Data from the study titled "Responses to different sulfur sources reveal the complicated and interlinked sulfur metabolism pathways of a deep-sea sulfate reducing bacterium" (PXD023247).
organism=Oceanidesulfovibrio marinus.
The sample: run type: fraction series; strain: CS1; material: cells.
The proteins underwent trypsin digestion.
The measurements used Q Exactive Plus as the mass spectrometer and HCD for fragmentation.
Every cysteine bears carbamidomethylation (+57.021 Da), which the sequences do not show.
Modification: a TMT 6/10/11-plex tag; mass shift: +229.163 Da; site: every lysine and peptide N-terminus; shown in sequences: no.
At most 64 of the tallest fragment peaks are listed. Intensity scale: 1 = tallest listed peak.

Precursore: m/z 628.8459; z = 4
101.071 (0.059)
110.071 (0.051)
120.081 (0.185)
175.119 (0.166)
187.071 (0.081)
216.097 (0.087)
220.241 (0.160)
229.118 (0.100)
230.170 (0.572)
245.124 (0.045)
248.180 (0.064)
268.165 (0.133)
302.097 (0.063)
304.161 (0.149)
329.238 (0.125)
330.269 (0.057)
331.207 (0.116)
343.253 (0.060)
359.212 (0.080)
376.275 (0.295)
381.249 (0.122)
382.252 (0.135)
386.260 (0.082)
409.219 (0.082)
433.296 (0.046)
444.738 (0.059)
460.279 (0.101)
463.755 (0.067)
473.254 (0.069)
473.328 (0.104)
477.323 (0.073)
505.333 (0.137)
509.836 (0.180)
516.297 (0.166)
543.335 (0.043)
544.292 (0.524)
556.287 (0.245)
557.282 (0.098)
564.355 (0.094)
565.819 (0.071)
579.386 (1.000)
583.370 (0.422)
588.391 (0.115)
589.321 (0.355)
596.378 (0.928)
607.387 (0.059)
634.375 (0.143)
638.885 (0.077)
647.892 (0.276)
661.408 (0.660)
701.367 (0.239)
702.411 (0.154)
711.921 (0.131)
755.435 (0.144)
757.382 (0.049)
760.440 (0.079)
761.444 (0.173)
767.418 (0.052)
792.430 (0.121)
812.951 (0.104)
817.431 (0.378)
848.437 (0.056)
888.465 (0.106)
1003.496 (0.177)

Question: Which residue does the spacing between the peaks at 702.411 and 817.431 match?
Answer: Gap of 115.020 observed, consistent with residue mass 115.027 for aspartate (D).

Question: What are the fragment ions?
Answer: {"y4": 661.408, "cleaved tag": 230.170, "y6^2": 583.370, "b5": 817.431, "b3": 589.321, "y1": 376.275, "y7^2": 647.892, "imm. F": 120.081, "y5^2": 509.836, "b7": 1003.496, "b4": 702.411, "y9^2": 755.435, "EFK internal": 634.375, "y8^2": 711.921, "b1": 329.238, "y4^2": 331.207, "b6": 888.465, "y10^2": 812.951, "b2": 460.279, "y3": 564.355, "y7-H2O^2": 638.885, "y2": 477.323, "DAD internal": 302.097, "imm. Q": 101.071}

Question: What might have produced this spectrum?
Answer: VMELDADSQEFKPSTK
Chance of being right: 99%
Other contenders: -

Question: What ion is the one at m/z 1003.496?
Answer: The peak at m/z 1003.496 is assigned to b7, which represents the first 7 residues (VMELDAD), charge 1+.

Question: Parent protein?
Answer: CTP synthase (pyrG, A0A6P1ZC07), residues 395 to 410.

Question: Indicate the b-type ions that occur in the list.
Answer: b1, b2, b3, b4, b5, b6 and b7.

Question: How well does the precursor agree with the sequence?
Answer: Calculated m/z: 628.8448; error: +1.8 ppm.